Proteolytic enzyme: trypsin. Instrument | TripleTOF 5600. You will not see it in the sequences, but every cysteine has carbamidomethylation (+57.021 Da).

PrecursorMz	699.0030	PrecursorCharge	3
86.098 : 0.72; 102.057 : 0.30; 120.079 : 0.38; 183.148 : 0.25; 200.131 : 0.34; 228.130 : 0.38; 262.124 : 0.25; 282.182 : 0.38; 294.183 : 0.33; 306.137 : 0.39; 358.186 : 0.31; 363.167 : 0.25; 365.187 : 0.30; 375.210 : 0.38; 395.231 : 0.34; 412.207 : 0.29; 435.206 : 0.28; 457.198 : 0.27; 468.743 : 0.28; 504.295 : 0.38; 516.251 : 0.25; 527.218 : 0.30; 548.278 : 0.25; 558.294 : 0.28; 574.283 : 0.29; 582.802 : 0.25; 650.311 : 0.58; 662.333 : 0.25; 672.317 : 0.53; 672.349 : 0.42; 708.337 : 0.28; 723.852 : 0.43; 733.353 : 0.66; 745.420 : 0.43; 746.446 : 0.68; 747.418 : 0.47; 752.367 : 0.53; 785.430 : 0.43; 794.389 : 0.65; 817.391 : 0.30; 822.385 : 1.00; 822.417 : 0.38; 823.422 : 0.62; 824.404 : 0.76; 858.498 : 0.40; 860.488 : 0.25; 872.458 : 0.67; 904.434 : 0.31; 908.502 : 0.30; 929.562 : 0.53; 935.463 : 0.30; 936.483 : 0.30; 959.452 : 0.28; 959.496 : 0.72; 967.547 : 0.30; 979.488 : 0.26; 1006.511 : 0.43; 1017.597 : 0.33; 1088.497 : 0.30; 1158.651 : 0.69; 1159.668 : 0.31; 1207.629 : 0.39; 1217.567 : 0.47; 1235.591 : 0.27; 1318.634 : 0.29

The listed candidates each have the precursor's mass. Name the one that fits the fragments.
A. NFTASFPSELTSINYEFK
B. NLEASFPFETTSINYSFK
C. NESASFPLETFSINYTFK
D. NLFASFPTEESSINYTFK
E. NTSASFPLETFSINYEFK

(D)
Matched fragment ions of the b and y series: 2 for A, 3 for B, 5 for C, 11 for D and 1 for E.

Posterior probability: 0.99
Fragment annotation: 86.10 = immonium L/I | 959.50 = y8 | 872.46 = y7 | 1217.57 = y10 | 785.43 = y6 | 672.35 = y5 | 228.13 = b2 | 120.08 = immonium F | 375.21 = b3 | 395.23 = y3 | 294.18 = y2 | 102.06 = immonium E | 1318.63 = y11 | 558.29 = y4 | 708.34 = y12++ | 457.20 = int(PTEE) | 516.25 = b5-NH3 | 662.33 = b6-H2O